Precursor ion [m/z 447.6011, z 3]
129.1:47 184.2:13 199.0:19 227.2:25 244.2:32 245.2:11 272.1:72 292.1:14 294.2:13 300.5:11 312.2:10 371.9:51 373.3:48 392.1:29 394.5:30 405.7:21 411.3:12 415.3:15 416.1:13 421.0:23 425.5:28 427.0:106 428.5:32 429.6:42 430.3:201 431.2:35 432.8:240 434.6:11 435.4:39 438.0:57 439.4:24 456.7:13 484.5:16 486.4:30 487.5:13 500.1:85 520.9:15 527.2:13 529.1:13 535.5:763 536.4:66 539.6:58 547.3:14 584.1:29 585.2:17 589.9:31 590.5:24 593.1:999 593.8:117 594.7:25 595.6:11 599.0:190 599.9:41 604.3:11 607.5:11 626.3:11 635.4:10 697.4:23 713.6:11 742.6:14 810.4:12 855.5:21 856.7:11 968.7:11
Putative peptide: [+57.0215]-VDAERNLLLIK
Confidence in the match: high, 85%
Runners-up: none
Formula: C59H105N17O18
Calculated monoisotopic mass: 1339.7823 Da
Bond coverage: 7 of 10
Fragment annotation:
129.1 47 unknown
184.2 13 unknown
199.0 19 unknown
227.2 25 unknown
244.2 32 a2
245.2 11 unknown
272.1 72 b2
292.1 14 unknown
294.2 13 unknown
300.5 11 unknown
312.2 10 unknown
371.9 51 b6^2
373.3 48 y3
392.1 29 unknown
394.5 30 unknown
405.7 21 unknown
411.3 12 unknown
415.3 15 unknown
416.1 13 unknown
421.0 23 unknown
425.5 28 unknown
427.0 106 y7-NH3^2
428.5 32 b7^2
429.6 42 unknown
430.3 201 unknown
431.2 35 unknown
432.8 240 unknown
434.6 11 unknown
435.4 39 y7^2
438.0 57 unknown
439.4 24 unknown
456.7 13 unknown
484.5 16 unknown
486.4 30 y4
487.5 13 y4 13C
500.1 85 y8^2
520.9 15 unknown
527.2 13 unknown
529.1 13 unknown
535.5 763 y9^2
536.4 66 unknown
539.6 58 unknown
547.3 14 unknown
584.1 29 unknown
585.2 17 unknown
589.9 31 unknown
590.5 24 unknown
593.1 999 y10^2
593.8 117 unknown
594.7 25 unknown
595.6 11 unknown
599.0 190 unknown
599.9 41 unknown
604.3 11 unknown
607.5 11 unknown
626.3 11 unknown
635.4 10 unknown
697.4 23 unknown
713.6 11 unknown
742.6 14 unknown
810.4 12 unknown
855.5 21 b7
856.7 11 b7 13C
968.7 11 unknown

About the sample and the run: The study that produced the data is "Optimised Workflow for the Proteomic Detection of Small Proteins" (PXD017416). Derived from Bacillus subtilis subsp. subtilis str. 168. The sample: strain: 168 trp+; material: cells (intracellular proteins); extract: Lys-C digest; method: LTQ Orbitrap Elite, CID. Frag. method: CID. Fragment masses are of low resolution, good to about 0.5 m/z.